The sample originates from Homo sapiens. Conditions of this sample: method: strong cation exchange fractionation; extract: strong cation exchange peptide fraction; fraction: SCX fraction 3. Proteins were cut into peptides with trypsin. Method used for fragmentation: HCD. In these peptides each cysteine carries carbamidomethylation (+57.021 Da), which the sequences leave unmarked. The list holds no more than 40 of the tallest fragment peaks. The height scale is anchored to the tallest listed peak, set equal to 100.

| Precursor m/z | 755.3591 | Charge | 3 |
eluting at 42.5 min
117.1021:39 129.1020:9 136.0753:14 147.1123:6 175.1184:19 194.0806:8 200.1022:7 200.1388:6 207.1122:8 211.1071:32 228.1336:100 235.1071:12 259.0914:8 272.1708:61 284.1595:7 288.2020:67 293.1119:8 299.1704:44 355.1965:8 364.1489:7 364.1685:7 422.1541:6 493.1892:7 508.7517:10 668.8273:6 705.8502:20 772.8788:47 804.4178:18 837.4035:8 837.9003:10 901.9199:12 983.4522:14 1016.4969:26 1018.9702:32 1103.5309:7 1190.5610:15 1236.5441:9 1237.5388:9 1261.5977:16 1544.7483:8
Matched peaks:
m/z 175.1184: y1
m/z 288.2020: y2
m/z 804.4178: y7
m/z 1016.4969: y9
m/z 508.7517: y9 2+
m/z 1103.5309: y10
m/z 1190.5610: y11
m/z 1261.5977: y12
m/z 1544.7483: y15
m/z 772.8788: y15 2+
m/z 837.4035: y16 2+
m/z 901.9199: y17 2+
m/z 983.4522: y18 2+
m/z 1018.9702: y19 2+
m/z 228.1336: b2
m/z 299.1704: b3
m/z 211.1071: b2-NH3
m/z 200.1388: a2
m/z 200.1022: int QA
m/z 207.1122: int AY-CO
m/z 235.1071: int AY
m/z 259.0914: int EE
m/z 284.1595: int PSV
m/z 293.1119: int YE
m/z 355.1965: int PSVA
m/z 364.1489: int AYE
m/z 422.1541: int YEE
m/z 493.1892: int AYEE
m/z 136.0753: imm(Y)
m/z 837.9003: y16 2+ 13C
What it could be:
1. VQAYEEPSVASSPN[+0.9840]GKESDLR: 99%
Modified residues: deamidation on N14; Chemical formula: C95H150N26O38; Matched intensity: 77%; Bond coverage: 12 of 20; Protein's organism: Homo sapiens; Observed mass: 2263.055 Da; Residues the ladder does not order: V1-Q2, P7-V9, P13-N14, G15-D19